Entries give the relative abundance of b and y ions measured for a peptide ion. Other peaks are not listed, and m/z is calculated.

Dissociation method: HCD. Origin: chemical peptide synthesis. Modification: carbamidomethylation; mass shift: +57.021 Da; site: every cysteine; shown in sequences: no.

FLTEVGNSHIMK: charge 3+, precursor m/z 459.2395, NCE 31
147.11 : 58 y1 / 261.16 : 48 b2 / 264.65 : 3 y4(2+) / 278.15 : 33 y2 / 308.17 : 9 y5(2+) / 362.21 : 6 b3 / 365.19 : 6 y6(2+) / 391.24 : 13 y3 /
393.70 : 17 y7(2+) / 443.23 : 56 y8(2+) / 493.24 : 2 b9(2+) / 507.76 : 11 y9(2+) / 528.30 : 16 y4 / 549.78 : 2 b10(2+) / 558.28 : 20 y10(2+) / 590.32 : 4 b5 /
614.82 : 7 y11(2+) / 615.33 : 38 y5 / 729.37 : 18 y6 / 786.39 : 94 y7 / 848.41 : 1 b8 / 885.46 : 100 y8 / 985.47 : 1 b9 / 1014.50 : 12 y9 /
1115.55 : 5 y10

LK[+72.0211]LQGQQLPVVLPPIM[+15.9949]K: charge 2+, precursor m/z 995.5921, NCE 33
147.11 : 4 y1 / 294.15 : 6 y2 / 314.21 : 34 b2 / 427.29 : 12 b3 / 504.29 : 7 y4 / 555.35 : 4 b4 / 601.34 : 100 y5 / 714.42 : 9 y6 /
740.43 : 4 b6 / 868.49 : 6 b7 / 981.57 : 4 b8 / 1009.61 : 17 y9 / 1122.70 : 3 y10 / 1250.75 : 2 y11 / 1276.76 : 2 b11 / 1435.83 : 2 y13

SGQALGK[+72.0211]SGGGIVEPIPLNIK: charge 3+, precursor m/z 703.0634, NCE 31
145.06 : 11 b2 / 147.11 : 36 y1 / 244.17 : 24 y4(2+) / 260.20 : 14 y2 / 273.12 : 14 b3 / 292.69 : 19 y5(2+) / 374.24 : 20 y3 / 397.76 : 12 y7(2+) /
457.24 : 22 b5 / 458.23 : 13 b10(2+) / 487.32 : 3 y4 / 514.26 : 6 b6 / 543.28 : 3 b12(2+) / 568.36 : 1 y10(2+) / 584.38 : 100 y5 / 592.82 : 1 b13(2+) /
653.89 : 4 y13(2+) / 657.34 : 16 b14(2+) / 697.46 : 10 y6 / 714.38 : 15 b7 / 794.51 : 57 y7 / 801.41 : 4 b8 / 858.43 : 11 b9 / 915.45 : 21 b10 /
923.56 : 19 y8 / 972.47 : 23 b11 / 981.04 : 1 b20(2+) / 1010.58 : 1 y20(2+) / 1022.62 : 19 y9 / 1085.56 : 11 b12

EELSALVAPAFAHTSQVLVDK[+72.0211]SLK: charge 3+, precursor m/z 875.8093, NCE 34
147.11 : 53 y1 / 259.09 : 100 b2 / 260.20 : 41 y2 / 347.23 : 31 y3 / 372.18 : 25 b3 / 530.25 : 18 b5 / 547.34 : 49 y4 / 643.33 : 12 b6 /
662.37 : 48 y5 / 713.90 : 17 y12(2+) / 749.42 : 5 y13(2+) / 761.44 : 20 y6 / 822.95 : 12 y14(2+) / 874.52 : 28 y7 / 876.45 : 26 b17(2+) / 907.00 : 87 y16(2+) /
942.51 : 52 y17(2+) / 973.59 : 13 y8 / 982.53 : 6 b19(2+) / 992.05 : 27 y18(2+) / 1048.59 : 15 y19(2+) / 1084.11 : 8 y20(2+) / 1101.65 : 7 y9 / 1188.68 : 40 y10 /
1199.63 : 12 b12 / 1289.73 : 50 y11 / 1426.79 : 51 y12 / 1497.83 : 27 y13 / 1644.90 : 9 y14 / 1812.99 : 22 y16

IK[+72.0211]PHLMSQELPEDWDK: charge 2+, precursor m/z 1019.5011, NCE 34
147.11 : 14 y1 / 262.14 : 23 y2 / 314.21 : 24 b2 / 448.22 : 29 y3 / 548.32 : 12 b4 / 563.25 : 19 y4 / 568.79 : 2 b9(2+) / 661.40 : 10 b5 /
692.29 : 3 y5 / 789.34 : 100 y6 / 792.44 : 6 b6 / 814.37 : 15 y13(2+) / 862.90 : 18 y14(2+) / 879.48 : 2 b7 / 902.43 : 17 y7 / 1007.53 : 3 b8 /
1031.47 : 8 y8 / 1136.58 : 14 b9 / 1159.53 : 3 y9 / 1246.56 : 21 y10 / 1249.66 : 10 b10 / 1377.60 : 24 y11 / 1475.76 : 2 b12 / 1490.68 : 22 y12 /
1590.78 : 2 b13 / 1627.74 : 4 y13 / 1724.79 : 14 y14

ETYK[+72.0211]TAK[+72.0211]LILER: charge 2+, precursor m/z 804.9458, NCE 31
175.12 : 95 y1 / 231.10 : 24 b2 / 304.16 : 23 y2 / 394.16 : 5 b3 / 417.25 : 41 y3 / 508.31 : 2 y8(2+) / 530.33 : 17 y4 / 643.41 : 22 y5 /
689.90 : 5 y10(2+) / 695.32 : 1 b5 / 717.89 : 3 b11(2+) / 843.53 : 30 y6 / 914.57 : 35 y7 / 966.48 : 6 b7 / 1015.61 : 100 y8 / 1192.65 : 1 b9 /
1215.73 : 12 y9 / 1378.79 : 6 y10

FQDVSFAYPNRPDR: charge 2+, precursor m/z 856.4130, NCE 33
175.12 : 64 y1 / 276.13 : 27 b2 / 290.15 : 5 y2 / 387.20 : 20 y3 / 391.16 : 56 b3 / 459.23 : 7 y7(2+) / 490.23 : 5 b4 / 494.75 : 5 y8(2+) /
568.29 : 9 y9(2+) / 611.80 : 16 y10(2+) / 657.34 : 2 y5 / 661.34 : 100 y11(2+) / 718.85 : 15 y12(2+) / 724.33 : 2 b6 / 754.40 : 11 y6 / 782.88 : 6 y13(2+) /
795.37 : 3 b7 / 917.46 : 6 y7 / 958.43 : 2 b8 / 988.50 : 6 y8 / 1135.56 : 5 y9 / 1222.60 : 8 y10 / 1321.66 : 3 y11 / 1325.63 : 7 b11 /
1436.69 : 4 y12 / 1537.71 : 36 b13

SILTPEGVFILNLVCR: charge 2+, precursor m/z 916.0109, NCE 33
175.12 : 11 y1 / 201.12 : 51 b2 / 314.21 : 22 b3 / 335.15 : 6 y2 / 415.26 : 11 b4 / 434.22 : 6 y3 / 547.30 : 6 y4 / 661.35 : 15 y5 /
708.89 : 7 y12(2+) / 759.41 : 2 y13(2+) / 774.43 : 23 y6 / 887.51 : 21 y7 / 1034.58 : 48 y8 / 1133.65 : 8 y9 / 1190.67 : 30 y10 / 1319.71 : 10 y11 /
1416.77 : 100 y12 / 1517.81 : 10 y13 / 1630.90 : 3 y14

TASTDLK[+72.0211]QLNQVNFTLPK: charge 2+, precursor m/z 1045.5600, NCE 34
147.11 : 25 y1 / 173.09 : 14 b2 / 244.17 : 100 y2 / 260.12 : 11 b3 / 357.25 : 18 y3 / 458.30 : 12 y4 / 476.20 : 13 b5 / 589.28 : 7 b6 /
605.37 : 6 y5 / 719.41 : 23 y6 / 789.40 : 8 b7 / 818.48 : 12 y7 / 1060.58 : 28 y9 / 1173.66 : 21 y10 / 1301.72 : 19 y11 / 1501.84 : 14 y12

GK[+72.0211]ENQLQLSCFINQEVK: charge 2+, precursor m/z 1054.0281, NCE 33
147.11 : 43 y1 / 246.18 : 24 y2 / 258.14 : 100 b2 / 375.22 : 13 y3 / 387.19 : 39 b3 / 501.23 : 20 b4 / 503.28 : 15 y4 / 617.33 : 86 y5 /
629.29 : 25 b5 / 730.41 : 34 y6 / 742.37 : 22 b6 / 877.48 : 26 y7 / 983.52 : 7 b8

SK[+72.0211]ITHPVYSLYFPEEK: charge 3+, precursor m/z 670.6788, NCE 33
147.11 : 19 y1 / 201.12 : 7 b3(2+) / 251.63 : 2 y4(2+) / 276.16 : 21 y2 / 288.16 : 43 b2 / 320.18 : 3 b5(2+) / 325.16 : 3 y5(2+) / 368.70 : 4 b6(2+) /
401.24 : 9 b3 / 405.20 : 4 y3 / 418.24 : 7 b7(2+) / 499.77 : 4 b8(2+) / 502.25 : 100 y4 / 502.29 : 6 b4 / 543.28 : 2 b9(2+) / 639.35 : 27 b5 /
649.32 : 40 y5 / 736.40 : 3 b6 / 754.87 : 7 y12(2+) / 812.38 : 29 y6 / 835.47 : 14 b7 / 861.94 : 5 y14(2+) / 925.47 : 10 y7 / 998.53 : 10 b8 /
1012.50 : 16 y8 / 1085.56 : 13 b9 / 1175.56 : 20 y9 / 1198.65 : 8 b10 / 1274.63 : 6 y10 / 1361.71 : 3 b11 / 1371.68 : 23 y11

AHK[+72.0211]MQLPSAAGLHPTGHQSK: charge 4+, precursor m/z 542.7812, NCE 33
147.11 : 32 y1 / 181.61 : 13 y3(2+) / 209.10 : 17 b2 / 234.14 : 12 y2 / 334.66 : 28 b5(2+) / 362.20 : 9 y3 / 377.70 : 7 y7(2+) / 378.20 : 5 y11(3+) /
391.20 : 9 b6(2+) / 409.22 : 64 b3 / 446.23 : 14 y8(2+) / 463.24 : 28 y14(3+) / 531.28 : 9 y10(2+) / 540.26 : 37 b4 / 556.28 : 10 y5 / 557.29 : 29 b16(3+) /
566.80 : 14 y11(2+) / 602.32 : 24 y12(2+) / 645.83 : 55 y13(2+) / 657.33 : 18 y6 / 668.32 : 88 b5 / 694.36 : 100 y14(2+) / 754.38 : 100 y7 / 756.39 : 8 b14(2+) /
781.40 : 35 b6 / 891.44 : 22 y8 / 1004.53 : 6 y9 / 1061.55 : 14 y10 / 1132.59 : 6 y11 / 1290.65 : 5 y13

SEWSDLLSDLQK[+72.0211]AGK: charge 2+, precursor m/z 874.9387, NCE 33
147.11 : 14 y1 / 204.13 : 26 y2 / 217.08 : 19 b2 / 275.17 : 25 y3 / 403.16 : 16 b3 / 475.29 : 34 y4 / 490.19 : 8 b4 / 603.35 : 11 y5 /
605.22 : 10 b5 / 716.43 : 24 y6 / 718.30 : 10 b6 / 831.39 : 3 b7 / 831.46 : 17 y7 / 918.49 : 100 y8 / 1031.57 : 63 y9 / 1144.66 : 23 y10 /
1259.68 : 26 y11 / 1346.72 : 30 y12 / 1532.80 : 5 y13

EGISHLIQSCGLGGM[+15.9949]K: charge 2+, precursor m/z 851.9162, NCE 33
147.11 : 34 y1 / 351.17 : 23 y3 / 387.19 : 13 b4 / 408.19 : 49 y4 / 521.28 : 17 y5 / 524.25 : 79 b5 / 578.30 : 29 y6 / 637.33 : 100 b6 /
750.41 : 41 b7 / 878.47 : 19 b8